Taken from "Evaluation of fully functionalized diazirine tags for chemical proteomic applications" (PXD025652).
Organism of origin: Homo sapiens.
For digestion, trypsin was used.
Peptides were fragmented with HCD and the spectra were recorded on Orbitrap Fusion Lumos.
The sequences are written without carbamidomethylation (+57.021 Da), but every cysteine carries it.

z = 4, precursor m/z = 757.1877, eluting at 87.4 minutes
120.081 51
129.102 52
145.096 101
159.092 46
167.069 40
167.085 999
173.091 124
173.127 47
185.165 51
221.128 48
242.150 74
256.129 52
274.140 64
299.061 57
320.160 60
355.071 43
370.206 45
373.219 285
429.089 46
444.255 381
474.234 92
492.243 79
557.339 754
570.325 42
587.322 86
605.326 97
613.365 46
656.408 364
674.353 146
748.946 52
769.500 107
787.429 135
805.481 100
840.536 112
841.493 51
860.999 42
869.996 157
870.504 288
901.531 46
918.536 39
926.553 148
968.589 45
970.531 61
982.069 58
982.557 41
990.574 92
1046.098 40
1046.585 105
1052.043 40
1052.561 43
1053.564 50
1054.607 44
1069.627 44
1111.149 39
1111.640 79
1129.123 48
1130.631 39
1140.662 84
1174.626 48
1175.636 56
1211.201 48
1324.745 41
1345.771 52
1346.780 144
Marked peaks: 120.081: F immonium, 145.096: a2, 173.091: b2, 242.150: internal LQ, 256.129: b3-H2O, 274.140: b3, 320.160: internal ATF, 370.206: internal LQQ, 373.219: y3, 444.255: y4, 474.234: b5-H2O, 492.243: b5, 557.339: y5, 587.322: b6-H2O, 605.326: b6, 656.408: y6, 674.353: b7-H2O, 748.946: y14^2, 769.500: y7, 787.429: b8-H2O, 805.481: y15^2, 840.536: y8, 860.999: y16-H2O^2, 869.996: y16^2, 870.504: y16^2 isotope, 918.536: b9, 926.553: y17^2, 968.589: y9, 970.531: b18-NH3^2, 982.069: y18-NH3^2, 990.574: y18^2, 1046.098: y19-NH3^2, 1046.585: b10, 1054.607: y19^2, 1069.627: y10, 1111.149: y20^2, 1129.123: b21^2, 1140.662: y11, 1174.626: b11, 1175.636: b11 isotope, 1211.201: y22^2
Proposed peptides:
#1 TATFAISILQQIELDLKATQALVLAPTR (prob. 0.99)
Mods: none | Chemical formula: C137H233N35O41 | Precursor mass error: -0.2 ppm | Intensity explained: 69% | Backbone bonds with an ion: 20 of 27 | Residues the ladder does not order: T1-A2, F4-A5, S7-I8, D15-K17, P26-R28